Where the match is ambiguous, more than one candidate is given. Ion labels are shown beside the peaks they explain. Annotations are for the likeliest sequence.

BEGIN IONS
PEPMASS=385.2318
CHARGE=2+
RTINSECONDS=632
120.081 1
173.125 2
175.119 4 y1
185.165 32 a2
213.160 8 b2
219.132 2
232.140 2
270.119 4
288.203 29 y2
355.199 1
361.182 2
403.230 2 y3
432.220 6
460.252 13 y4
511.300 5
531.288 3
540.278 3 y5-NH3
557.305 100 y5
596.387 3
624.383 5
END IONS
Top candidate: IVPGDLR [almost certain, 99%]
Modified residues: none
Precursor mass error: -0.4 ppm
Cleavages seen: 5 of 6
Precursor neutral mass: 768.449 Da
Stretches of unproven order: I1-V2

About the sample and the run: Digestion enzyme: trypsin.